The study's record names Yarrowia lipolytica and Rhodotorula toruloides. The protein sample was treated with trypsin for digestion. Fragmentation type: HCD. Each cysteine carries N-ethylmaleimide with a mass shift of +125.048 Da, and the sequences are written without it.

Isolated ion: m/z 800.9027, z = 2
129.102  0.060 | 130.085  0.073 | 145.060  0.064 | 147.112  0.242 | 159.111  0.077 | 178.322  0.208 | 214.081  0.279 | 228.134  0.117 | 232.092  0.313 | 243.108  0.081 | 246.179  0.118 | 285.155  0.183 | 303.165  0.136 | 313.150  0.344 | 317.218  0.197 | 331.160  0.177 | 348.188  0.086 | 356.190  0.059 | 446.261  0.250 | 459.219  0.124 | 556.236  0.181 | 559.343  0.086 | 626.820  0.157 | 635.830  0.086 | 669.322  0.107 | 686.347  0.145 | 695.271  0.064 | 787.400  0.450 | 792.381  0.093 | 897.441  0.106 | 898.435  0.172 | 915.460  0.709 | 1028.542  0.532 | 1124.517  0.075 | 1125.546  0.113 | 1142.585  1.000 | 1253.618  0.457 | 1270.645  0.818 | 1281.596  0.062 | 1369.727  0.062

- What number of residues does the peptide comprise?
  14 residues long.

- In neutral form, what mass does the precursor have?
  Neutral mass = 2 × (m/z − 1.00728) = 1599.791 Da.

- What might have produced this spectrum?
  SGSVQNLQCIEAVK
Estimated confidence: 99%

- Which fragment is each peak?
  y1 +K at 147.11; y2 +V at 246.18; y3 +A at 317.22; y4 +E at 446.26; y5 +I at 559.34; y6 +C at 787.40; y7 +Q at 915.46; y8 +L at 1028.54; y9 +N at 1142.59; y10 +Q at 1270.65; y10^2+ at 635.83; y11 +V at 1369.73; b2 +SG at 145.06; b3 +S at 232.09; b4 +V at 331.16; b5 +Q at 459.22; b7 +NL at 686.35; y1-H2O at 129.10; y1-NH3 at 130.09; y7-H2O at 897.44; y7-NH3 at 898.44; y9-NH3 at 1125.55; y10-NH3 at 1253.62; y10-H2O^2+ at 626.82; b3-H2O at 214.08; b4-H2O at 313.15; b6-NH3 at 556.24; b7-NH3 at 669.32; a4 at 303.17; precursor-NH3^2+ at 792.38; VQ internal at 228.13; QN internal at 243.11; QNL internal at 356.19